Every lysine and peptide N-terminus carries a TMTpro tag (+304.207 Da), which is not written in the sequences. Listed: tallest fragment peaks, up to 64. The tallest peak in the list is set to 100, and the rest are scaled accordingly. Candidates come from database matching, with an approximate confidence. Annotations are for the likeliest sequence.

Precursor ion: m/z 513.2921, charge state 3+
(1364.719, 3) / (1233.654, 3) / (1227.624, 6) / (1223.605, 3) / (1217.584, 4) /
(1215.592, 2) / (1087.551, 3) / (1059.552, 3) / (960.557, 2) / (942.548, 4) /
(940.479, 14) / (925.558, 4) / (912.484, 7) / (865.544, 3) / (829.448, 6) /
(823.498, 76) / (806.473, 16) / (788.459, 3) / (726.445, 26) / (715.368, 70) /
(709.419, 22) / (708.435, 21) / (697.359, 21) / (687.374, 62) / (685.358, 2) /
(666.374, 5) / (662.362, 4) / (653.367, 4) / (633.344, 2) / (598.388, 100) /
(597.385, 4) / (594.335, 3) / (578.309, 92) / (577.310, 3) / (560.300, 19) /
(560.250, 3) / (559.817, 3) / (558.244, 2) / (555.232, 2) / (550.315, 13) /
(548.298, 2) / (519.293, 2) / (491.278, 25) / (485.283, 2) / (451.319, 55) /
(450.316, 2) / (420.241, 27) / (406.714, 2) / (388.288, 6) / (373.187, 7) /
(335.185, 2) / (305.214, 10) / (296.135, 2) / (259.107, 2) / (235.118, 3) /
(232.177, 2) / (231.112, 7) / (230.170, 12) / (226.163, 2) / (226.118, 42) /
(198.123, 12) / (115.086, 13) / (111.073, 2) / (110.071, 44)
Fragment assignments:
ion	m/z
immonium H	110.071
immonium H 13C	111.073
internal PQ-CO	198.123
internal PQ	226.118
y_1(2+)	226.163
internal HP	235.118
internal ASH	296.135
tag ion	305.214
internal PQF	373.187
b_5(2+)	406.714
b_1	420.241
y_1	451.319
b_2	491.278
a_3	550.315
y_7(2+)	559.817
b_3-H2O	560.300
b_3	578.309
y_2	598.388
a_4	687.374
b_4-H2O	697.359
y_3-H2O	708.435
y_3-NH3	709.419
b_4	715.368
y_3	726.445
y_4-NH3	806.473
y_4	823.498
a_6	912.484
b_6	940.479
y_5	960.557
a_7	1059.552
b_7	1087.551
Match: DASHPQFK [0.99]
Modified residues: only the fixed ones | Elemental formula: C57[13C]14H110N14[15N]4O19 | Calculated monoisotopic mass: 1536.8546 Da | Precursor error: -0.1 ppm | Residues whose order the peaks leave open: none

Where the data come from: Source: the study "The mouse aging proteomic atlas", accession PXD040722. Organism of origin: Mus musculus. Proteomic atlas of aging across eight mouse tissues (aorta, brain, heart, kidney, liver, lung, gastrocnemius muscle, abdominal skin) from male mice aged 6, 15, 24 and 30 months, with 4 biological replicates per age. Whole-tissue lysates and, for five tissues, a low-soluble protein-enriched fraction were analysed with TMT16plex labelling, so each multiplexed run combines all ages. The sample: strain: C57BL/6J; genotype: wild type; mixed in run: ages 6, 15, 24 and 30 months. For digestion, trypsin was used. The experiment used Orbitrap Fusion Lumos as its mass spectrometer.